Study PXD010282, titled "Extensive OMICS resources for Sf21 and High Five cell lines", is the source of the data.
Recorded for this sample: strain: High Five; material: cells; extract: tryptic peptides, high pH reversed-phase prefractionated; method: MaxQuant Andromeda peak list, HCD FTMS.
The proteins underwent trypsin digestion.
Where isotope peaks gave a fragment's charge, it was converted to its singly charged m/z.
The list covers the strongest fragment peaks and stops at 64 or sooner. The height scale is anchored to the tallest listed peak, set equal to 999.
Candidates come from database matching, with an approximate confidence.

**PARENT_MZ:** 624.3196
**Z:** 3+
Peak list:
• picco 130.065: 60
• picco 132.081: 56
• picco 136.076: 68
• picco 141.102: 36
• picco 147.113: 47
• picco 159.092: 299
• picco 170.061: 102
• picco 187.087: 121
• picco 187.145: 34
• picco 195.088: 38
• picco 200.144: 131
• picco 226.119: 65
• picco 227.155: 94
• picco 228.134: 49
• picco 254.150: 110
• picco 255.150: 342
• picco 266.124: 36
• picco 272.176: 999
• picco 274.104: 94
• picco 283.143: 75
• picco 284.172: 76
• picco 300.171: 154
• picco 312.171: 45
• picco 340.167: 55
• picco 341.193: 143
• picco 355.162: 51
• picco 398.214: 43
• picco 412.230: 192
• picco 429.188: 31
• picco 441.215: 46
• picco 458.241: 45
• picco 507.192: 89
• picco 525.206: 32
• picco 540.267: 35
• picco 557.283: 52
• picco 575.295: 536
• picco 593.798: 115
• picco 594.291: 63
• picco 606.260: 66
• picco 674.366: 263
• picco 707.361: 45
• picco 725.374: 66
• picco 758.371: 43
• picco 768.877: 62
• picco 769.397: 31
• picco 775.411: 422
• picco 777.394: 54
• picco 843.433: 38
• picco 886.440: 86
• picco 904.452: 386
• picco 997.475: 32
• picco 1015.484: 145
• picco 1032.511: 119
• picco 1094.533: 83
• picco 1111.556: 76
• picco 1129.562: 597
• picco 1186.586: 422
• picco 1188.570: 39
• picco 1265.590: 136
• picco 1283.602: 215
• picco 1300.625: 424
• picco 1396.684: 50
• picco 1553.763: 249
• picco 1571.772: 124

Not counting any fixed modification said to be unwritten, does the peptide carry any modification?
No, there is none to report.

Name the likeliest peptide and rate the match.
WIGTINGPQETVYAGHK
How sure: 99%

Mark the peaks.
Imm-Y 136.076
y1 147.113
Imm-W 159.092
internal-GH 195.088
internal-PQ 226.119
internal-IN 228.134
internal-AGH 266.124
a2 272.176
y2 284.172
b2 300.171
y3 341.193
internal-PQE 355.162
y4 412.230
internal-YAGH 429.188
b4 458.241
y5 575.295
y11++ 593.798
y6 674.366
y13++ 707.361
y7 775.411
y15-H2O++ 777.394
y8-H2O 886.440
y8 904.452
y9-NH3 1015.484
y9 1032.511
y10-H2O 1111.556
y10 1129.562
y11 1186.586
y12-NH3 1283.602
y12 1300.625
y13-NH3 1396.684
y15-H2O 1553.763
y15 1571.772

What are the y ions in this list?
y1, y2, y3, y4, y5, y6, y7, y8, y9, y10, y11, y12, y13 and y15.

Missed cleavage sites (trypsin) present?
Zero missed sites.

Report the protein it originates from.
Ubiquitin-conjugating enzyme E2 C (LOC113494417, A0A7E5VK11, Trichoplusia ni), residues 62 to 78.